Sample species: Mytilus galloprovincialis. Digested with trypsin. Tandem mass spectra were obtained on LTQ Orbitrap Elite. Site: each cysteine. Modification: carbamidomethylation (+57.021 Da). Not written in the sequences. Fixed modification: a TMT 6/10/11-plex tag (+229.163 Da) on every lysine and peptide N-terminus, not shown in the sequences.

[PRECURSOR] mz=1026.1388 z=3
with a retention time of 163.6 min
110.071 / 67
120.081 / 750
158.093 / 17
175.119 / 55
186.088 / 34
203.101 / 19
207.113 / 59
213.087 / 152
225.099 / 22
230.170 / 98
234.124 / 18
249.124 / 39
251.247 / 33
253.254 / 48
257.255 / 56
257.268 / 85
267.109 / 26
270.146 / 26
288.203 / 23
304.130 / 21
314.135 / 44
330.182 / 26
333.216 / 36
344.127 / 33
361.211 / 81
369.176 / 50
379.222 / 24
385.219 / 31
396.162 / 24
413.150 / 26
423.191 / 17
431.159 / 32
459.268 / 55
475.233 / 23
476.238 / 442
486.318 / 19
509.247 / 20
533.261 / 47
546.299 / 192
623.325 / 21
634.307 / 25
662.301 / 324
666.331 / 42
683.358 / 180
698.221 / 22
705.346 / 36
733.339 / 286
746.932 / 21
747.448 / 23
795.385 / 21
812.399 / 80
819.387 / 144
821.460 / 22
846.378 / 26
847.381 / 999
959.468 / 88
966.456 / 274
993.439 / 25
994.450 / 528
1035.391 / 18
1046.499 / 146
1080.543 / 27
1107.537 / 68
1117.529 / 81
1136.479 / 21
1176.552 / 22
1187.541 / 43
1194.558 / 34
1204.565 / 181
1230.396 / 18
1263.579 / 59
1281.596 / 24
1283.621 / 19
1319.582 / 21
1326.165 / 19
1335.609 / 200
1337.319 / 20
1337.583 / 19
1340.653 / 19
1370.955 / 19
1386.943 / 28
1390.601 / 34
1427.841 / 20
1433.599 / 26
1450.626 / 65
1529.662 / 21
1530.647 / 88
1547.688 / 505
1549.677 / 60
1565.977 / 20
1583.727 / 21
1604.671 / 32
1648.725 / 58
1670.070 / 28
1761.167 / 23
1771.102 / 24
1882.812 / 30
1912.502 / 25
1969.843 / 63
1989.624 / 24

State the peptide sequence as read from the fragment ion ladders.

Precursor m/z = 1026.1388, charge = 3+, neutral mass = 3075.395 Da.

Stepping through the y ions from the C-terminus, beginning from water plus a proton (19.018):
y1 175.119: +156.101 = R
y2 288.203: +113.084 = L/I
y4 459.268: +171.065 = possibly G + N
y5 546.299: +87.031 = S
y6 683.358: +137.059 = H
y7 812.399: +129.041 = E
y8 959.468: +147.069 = F
y9 1046.499: +87.031 = S
y10 1117.529: +71.030 = A
y11 1204.565: +87.036 = S
y12 1335.609: +131.044 = M
y13 1450.626: +115.017 = D
y14 1547.688: +97.062 = P
y15 1648.725: +101.037 = T
MH+ minus the last y ion: 1427.68 = an open gap

With a proton (1.007) as the starting point, the b ladder from the N-terminus reads:
b1 361.211: +360.204 = M with the terminal +229.16
b2 476.238: +115.027 = tentatively D
b3 533.261: +57.023 = G
b4 662.301: +129.040 = E
b5 733.339: +71.038 = A
b6 847.381: +114.042 = N
b7 994.450: +147.069 = F
b8 1107.537: +113.087 = L/I
b9 1194.558: +87.021 = S
b10 1281.596: +87.038 = S

Between the cleavages of b 1281.596 and y 1648.725, by the precursor mass: 147.09 = F

From these steps alone: M[115.027]GEANFLSSFTPDMSASFEHS[171.065]LR. L = Leu or Ile.

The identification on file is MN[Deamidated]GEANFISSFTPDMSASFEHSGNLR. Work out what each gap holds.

The gap of 115.027 is N[Deamidated], calculated 115.027.
The gap of 171.065 is GN, calculated 171.064.
Peptide mass: 3075.391 Da (calculated).

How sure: 99%
Ion assignments:
* 110.071 = imm(H)
* 120.081 = imm(F)
* 158.093 = y1-NH3
* 175.119 = y1
* 186.088 = internal AN
* 213.087 = internal PD
* 225.099 = internal HS
* 230.170 = intact tag
* 249.124 = internal FT
* 267.109 = internal EH
* 288.203 = y2
* 314.135 = internal TPD
* 333.216 = a1
* 344.127 = internal PDM
* 361.211 = b1
* 385.219 = y3-NH3
* 396.162 = internal HSGN
* 431.159 = internal PDMS
* 459.268 = y4
* 476.238 = b2
* 533.261 = b3
* 546.299 = y5
* 634.307 = a4
* 662.301 = b4
* 666.331 = y6-NH3
* 683.358 = y6
* 705.346 = a5
* 733.339 = b5
* 812.399 = y7
* 819.387 = a6
* 847.381 = b6
* 959.468 = y8
* 966.456 = a7
* 994.450 = b7
* 1046.499 = y9
* 1107.537 = b8
* 1117.529 = y10
* 1176.552 = b9-H2O
* 1187.541 = y11-NH3
* 1194.558 = b9
* 1204.565 = y11
* 1263.579 = b10-H2O
* 1281.596 = b10
* 1335.609 = y12
* 1433.599 = y13-NH3
* 1450.626 = y13
* 1547.688 = y14
* 1648.725 = y15